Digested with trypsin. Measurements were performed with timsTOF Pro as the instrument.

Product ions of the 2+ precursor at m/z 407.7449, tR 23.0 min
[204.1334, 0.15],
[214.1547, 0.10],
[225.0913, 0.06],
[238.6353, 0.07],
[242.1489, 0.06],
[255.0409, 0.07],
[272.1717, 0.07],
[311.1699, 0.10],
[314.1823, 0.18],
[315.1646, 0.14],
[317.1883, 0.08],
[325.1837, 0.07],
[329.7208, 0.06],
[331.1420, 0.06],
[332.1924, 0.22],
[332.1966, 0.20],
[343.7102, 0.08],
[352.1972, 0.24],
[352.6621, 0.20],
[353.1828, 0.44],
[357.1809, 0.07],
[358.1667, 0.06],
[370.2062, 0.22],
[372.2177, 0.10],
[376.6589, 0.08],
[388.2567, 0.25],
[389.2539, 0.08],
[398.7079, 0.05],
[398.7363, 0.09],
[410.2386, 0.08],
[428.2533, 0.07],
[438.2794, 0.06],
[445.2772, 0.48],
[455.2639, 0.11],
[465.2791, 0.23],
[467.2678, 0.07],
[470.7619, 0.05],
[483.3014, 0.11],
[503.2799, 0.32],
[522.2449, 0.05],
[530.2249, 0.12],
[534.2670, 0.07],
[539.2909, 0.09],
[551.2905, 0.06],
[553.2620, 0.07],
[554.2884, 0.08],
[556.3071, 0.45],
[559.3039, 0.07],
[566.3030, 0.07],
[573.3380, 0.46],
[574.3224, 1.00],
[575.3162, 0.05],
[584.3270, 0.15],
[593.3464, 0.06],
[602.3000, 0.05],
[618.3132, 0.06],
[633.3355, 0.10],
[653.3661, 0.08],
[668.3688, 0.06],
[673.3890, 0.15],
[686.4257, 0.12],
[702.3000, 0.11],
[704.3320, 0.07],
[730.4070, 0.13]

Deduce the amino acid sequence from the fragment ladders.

In neutral form, the 2+ precursor at m/z 407.7449 has a mass of 813.475 Da.

y series, read from the C-terminus, beginning at water plus a proton (19.018):
y2 204.1334: +185.1156 = possibly G + K (order not shown)
y3 332.1924: +128.0590 = Q
y4 445.2772: +113.0848 = L/I
y5 573.3380: +128.0608 = Q
y6 686.4257: +113.0877 = L/I
Last y ion to whole peptide (MH+): 128.06 = Q

Stepping through the b ions from the N-terminus, beginning from a proton (1.007):
b2 242.1489: +241.1416 = possibly L/I + Q (order not shown)
b3 370.2062: +128.0573 = Q
b4 483.3014: +113.0952 = L/I
b6 668.3688: +185.0674 = possibly A + N, or G + Q (order not shown)
What is left from the last b ion to MH+ less water: 128.10 = K

b 668.3688 plus y 204.1334 differs from the neutral mass plus two protons by 57.01 = G

The matching peptide is QLQIQGK; 813.471 Da is its calculated mass. The masses do not tell L from I, so that choice is not read from the ladders.

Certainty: 0.99
Fragment annotation: 204.1334 (y2) | 214.1547 (a2) | 242.1489 (b2) | 314.1823 (y3-H2O) | 315.1646 (y3-NH3) | 332.1924 (y3) | 343.7102 (y6^2+) | 352.1972 (b3-H2O) | 353.1828 (b3-NH3) | 370.2062 (b3) | 398.7363 (prec-H2O^2+) | 428.2533 (y4-NH3) | 445.2772 (y4) | 465.2791 (b4-H2O) | 483.3014 (b4) | 556.3071 (y5-NH3) | 573.3380 (y5) | 593.3464 (b5-H2O) | 668.3688 (b6) | 686.4257 (y6)